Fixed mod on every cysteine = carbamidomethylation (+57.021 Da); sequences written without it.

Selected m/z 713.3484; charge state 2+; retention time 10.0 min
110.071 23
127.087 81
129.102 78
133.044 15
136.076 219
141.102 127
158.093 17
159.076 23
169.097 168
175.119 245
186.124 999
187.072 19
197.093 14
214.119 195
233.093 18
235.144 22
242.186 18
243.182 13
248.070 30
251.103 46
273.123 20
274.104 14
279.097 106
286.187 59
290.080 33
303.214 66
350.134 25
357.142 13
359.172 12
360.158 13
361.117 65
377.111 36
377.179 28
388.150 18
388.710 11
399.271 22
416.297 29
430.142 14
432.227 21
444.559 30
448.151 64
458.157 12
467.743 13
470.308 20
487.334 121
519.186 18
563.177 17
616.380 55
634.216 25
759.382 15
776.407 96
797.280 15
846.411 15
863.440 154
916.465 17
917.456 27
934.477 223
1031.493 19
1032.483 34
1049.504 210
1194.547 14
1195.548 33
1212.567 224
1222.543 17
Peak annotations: y1 +R 175.119; y2 +K 303.214; y3 +I 416.297; y4 +A 487.334; y5 +E 616.380; y6 +C 776.407; y6++ 388.710; y7 +S 863.440; y7++ 432.227; y8 +A 934.477; y8++ 467.743; y9 +D 1049.504; y10 +Y 1212.567; b2 +NV 214.119; b3 +Y 377.179; y1-NH3 158.093; y2-NH3 286.187; y3-NH3 399.271; y4-NH3 470.308; y6-NH3 759.382; y7-NH3 846.411; y8-H2O 916.465; y8-NH3 917.456; y9-H2O 1031.493; y9-NH3 1032.483; y10-H2O 1194.547; y10-NH3 1195.548; b2-NH3 197.093; b3-H2O 359.172; b3-NH3 360.158; a2 186.124; int. AS 159.076; int. DA 187.072; int. IK 242.186; int. SC 248.070; int. YD-CO 251.103; int. DAS 274.104; int. YD 279.097; int. CE 290.080; int. YDA 350.134; int. CEA 361.117; int. SCE 377.111; int. ASCE 448.151; C(cam) immonium 133.044; Y immonium 136.076
Top candidate: NVYDASCEAIKR
Confidence: firm
Calculated monoisotopic mass: 1424.6718 Da; Mass error: +7.3 ppm; Backbone bonds with an ion: 10 of 11; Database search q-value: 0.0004; Precursor neutral mass: 1424.682 Da; Order taken from the database: N1-V2

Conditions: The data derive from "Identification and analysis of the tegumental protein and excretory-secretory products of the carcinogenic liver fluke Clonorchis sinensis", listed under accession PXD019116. Species in the dataset: Rattus norvegicus and Clonorchis sinensis. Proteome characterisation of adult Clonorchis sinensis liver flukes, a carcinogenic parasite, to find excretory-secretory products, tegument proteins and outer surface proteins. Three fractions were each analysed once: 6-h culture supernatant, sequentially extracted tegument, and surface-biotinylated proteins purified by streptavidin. Experimental condition: time: adult stage. Proteolysis: trypsin. The instrument used was LTQ Orbitrap Elite.